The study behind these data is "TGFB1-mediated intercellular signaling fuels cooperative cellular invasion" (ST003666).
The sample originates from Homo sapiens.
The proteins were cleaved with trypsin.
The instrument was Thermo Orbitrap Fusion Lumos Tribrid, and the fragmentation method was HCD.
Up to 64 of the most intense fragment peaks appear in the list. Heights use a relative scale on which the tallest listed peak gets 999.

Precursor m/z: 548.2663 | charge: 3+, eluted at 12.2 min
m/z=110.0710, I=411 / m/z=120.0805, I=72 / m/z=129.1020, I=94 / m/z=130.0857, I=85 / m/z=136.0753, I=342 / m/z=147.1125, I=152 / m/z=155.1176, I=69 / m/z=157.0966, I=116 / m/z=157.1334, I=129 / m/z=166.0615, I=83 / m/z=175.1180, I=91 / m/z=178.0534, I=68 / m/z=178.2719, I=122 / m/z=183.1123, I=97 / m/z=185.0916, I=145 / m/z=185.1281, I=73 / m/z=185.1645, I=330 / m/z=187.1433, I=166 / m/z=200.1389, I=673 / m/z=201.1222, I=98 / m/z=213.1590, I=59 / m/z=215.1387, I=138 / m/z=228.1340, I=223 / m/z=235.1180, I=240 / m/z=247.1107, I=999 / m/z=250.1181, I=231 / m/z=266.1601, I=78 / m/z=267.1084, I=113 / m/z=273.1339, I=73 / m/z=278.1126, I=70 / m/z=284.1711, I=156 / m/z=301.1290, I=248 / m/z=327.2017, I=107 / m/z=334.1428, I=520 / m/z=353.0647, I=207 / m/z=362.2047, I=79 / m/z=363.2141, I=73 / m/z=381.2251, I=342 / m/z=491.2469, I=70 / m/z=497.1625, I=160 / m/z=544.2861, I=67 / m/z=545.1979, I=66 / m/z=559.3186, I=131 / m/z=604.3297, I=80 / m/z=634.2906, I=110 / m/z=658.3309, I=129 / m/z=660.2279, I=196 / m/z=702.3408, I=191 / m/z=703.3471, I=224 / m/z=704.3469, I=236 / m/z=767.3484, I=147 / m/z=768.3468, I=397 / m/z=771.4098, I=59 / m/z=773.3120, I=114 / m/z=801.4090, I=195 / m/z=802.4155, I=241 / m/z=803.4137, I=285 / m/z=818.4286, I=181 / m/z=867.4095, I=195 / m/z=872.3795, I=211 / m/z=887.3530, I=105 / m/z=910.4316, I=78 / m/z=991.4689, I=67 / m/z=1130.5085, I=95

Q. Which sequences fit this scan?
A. VIYHEDDINYPHK
Est. probability: 99%

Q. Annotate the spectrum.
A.
- 110.0710: imm(H)
- 381.2251: y3
- 136.0753: imm(Y)
- 185.1645: a2
- 872.3795: b7
- 497.1625: internal-HEDD
- 284.1711: y2
- 147.1125: y1
- 658.3309: y5
- 634.2906: y10++
- 1130.5085: y9
- 129.1020: y1-H2O
- 130.0857: y1-NH3
- 266.1601: y2-H2O
- 363.2141: y3-H2O
- 544.2861: y4
- 545.1979: internal-YHED
- 213.1590: b2
- 771.4098: y6

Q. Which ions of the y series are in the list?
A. y1, y2, y3, y4, y5, y6, y9 and y10.

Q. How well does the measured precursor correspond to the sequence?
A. theoretical_mz=548.2669; error=-1.0 ppm.

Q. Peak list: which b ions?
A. b2 and b7.